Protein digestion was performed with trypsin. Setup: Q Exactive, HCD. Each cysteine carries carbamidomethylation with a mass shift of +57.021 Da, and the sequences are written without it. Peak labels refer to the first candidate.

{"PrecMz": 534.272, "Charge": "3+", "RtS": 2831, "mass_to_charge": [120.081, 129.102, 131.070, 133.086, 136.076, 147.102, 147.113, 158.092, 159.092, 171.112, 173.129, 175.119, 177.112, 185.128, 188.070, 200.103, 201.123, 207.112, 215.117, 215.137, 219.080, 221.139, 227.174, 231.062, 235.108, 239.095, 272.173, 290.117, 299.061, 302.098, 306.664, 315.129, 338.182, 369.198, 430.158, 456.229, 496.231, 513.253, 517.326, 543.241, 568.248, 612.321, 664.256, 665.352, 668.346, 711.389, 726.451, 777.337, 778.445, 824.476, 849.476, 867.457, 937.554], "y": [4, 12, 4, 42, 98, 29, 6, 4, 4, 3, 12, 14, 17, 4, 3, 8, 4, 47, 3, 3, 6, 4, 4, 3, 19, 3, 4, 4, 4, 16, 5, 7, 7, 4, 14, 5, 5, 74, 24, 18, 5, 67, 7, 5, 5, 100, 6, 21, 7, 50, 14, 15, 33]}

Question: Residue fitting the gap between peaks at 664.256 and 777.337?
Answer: The spacing comes out at 113.081. That corresponds to leucine or isoleucine (L/I), residue mass 113.084.

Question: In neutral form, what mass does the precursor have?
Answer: 1599.794 Da [(m/z − 1.00728) × 3].

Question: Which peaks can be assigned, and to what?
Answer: 175.12 (y1); 369.20 (y3); 456.23 (y4); 513.25 (y5); 612.32 (y6); 306.66 (y6(2+)); 711.39 (y7); 824.48 (y8); 937.55 (y9); 235.11 (b2); 664.26 (b6); 777.34 (b7); 158.09 (y1-NH3); 215.12 (y2-NH3); 496.23 (y5-NH3); 207.11 (a2); 200.10 (int. AQ); 227.17 (int. LI); 231.06 (int. DD); 302.10 (int. ADD); 315.13 (int. DAQ); 430.16 (int. DDAQ); 136.08 (imm(Y))

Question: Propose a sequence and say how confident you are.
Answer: YADDAQLIVVGSHGR, probability 99%

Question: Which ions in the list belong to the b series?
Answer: b2, b6 and b7.

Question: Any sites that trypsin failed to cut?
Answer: There are none.